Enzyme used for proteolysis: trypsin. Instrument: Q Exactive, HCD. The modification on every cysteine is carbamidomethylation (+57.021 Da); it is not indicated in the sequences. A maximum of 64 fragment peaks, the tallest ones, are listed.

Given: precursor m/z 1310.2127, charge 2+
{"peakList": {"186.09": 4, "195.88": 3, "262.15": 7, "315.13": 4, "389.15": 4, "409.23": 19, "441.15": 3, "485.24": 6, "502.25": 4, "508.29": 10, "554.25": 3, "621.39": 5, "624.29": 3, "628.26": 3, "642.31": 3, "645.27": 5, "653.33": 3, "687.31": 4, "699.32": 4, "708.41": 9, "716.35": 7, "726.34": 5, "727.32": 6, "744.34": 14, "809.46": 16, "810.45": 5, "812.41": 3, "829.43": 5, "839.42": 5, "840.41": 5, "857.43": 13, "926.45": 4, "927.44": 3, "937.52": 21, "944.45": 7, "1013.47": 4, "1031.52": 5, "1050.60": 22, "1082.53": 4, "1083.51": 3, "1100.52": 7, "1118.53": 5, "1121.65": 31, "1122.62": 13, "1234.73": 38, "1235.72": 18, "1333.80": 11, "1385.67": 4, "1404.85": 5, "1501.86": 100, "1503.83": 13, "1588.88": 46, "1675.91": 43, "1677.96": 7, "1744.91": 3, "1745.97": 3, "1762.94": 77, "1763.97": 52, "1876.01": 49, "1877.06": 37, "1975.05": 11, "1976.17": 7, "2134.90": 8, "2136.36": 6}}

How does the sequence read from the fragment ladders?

From precursor m/z 1310.2127 and charge 2+, the neutral mass comes to 2618.411 Da.

y-ion series, C-terminus onward, starting at 19.018 (water plus a proton):
y2 262.15: +243.13 = a gap consistent with D + K, or R + S
y3 409.23: +147.08 = F
y4 508.29: +99.06 = V
y5 621.39: +113.10 = L/I
y6 708.41: +87.02 = S
y7 809.46: +101.05 = T
y8 937.52: +128.06 = Q
y9 1050.60: +113.08 = L/I
y10 1121.65: +71.05 = A
y11 1234.73: +113.08 = L/I
y12 1333.80: +99.07 = V
y13 1404.85: +71.05 = A
From the last y ion to the intact peptide (MH+): 1214.57 = a gap that this step does not resolve

Take a proton (1.007) as the start and read the b series from the N-terminus:
b(n) 485.24: +484.23 = a gap that this step does not resolve
b(n) 645.27: +160.03 = C(+57.02)
b(n) 744.34: +99.07 = V
b(n) 857.43: +113.09 = L/I
b(n) 944.45: +87.02 = S
b(n) 1118.53: +174.08 = perhaps S + S

b 1118.53 plus y 1404.85 differs from the neutral mass plus two protons by 97.05 = P

Partial sequence: <484.23>CVLS<174.08>PAVLALQTSLVF<243.13>. I and L are not distinguished.

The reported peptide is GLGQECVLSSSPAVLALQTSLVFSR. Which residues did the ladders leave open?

The gap of 484.23 is GLGQE, calculated 484.228.
The gap of 174.08 is SS, calculated 174.064.
The gap of 243.13 is SR, calculated 243.133.
Total: 2618.374 Da calculated, 2618.411 Da from the precursor.

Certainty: high
Assigned peaks:
| m/z | ion |
|---|---|
| 262.15 | y2 |
| 409.23 | y3 |
| 508.29 | y4 |
| 621.39 | y5 |
| 708.41 | y6 |
| 809.46 | y7 |
| 937.52 | y8 |
| 1050.60 | y9 |
| 1121.65 | y10 |
| 1234.73 | y11 |
| 1333.80 | y12 |
| 1404.85 | y13 |
| 485.24 | b5 |
| 645.27 | b6 |
| 744.34 | b7 |
| 857.43 | b8 |
| 944.45 | b9 |
| 1118.53 | b11 |
| 1385.67 | b14 |
| 1745.97 | y17-NH3 |
| 628.26 | b6-NH3 |
| 726.34 | b7-H2O |
| 727.32 | b7-NH3 |
| 839.42 | b8-H2O |
| 840.41 | b8-NH3 |
| 926.45 | b9-H2O |
| 927.44 | b9-NH3 |
| 1013.47 | b10-H2O |
| 1100.52 | b11-H2O |
| 716.35 | a7 |
| 829.43 | a8 |
| 186.09 | int GQ |
| 315.13 | int GQE |
| 389.15 | int ECV |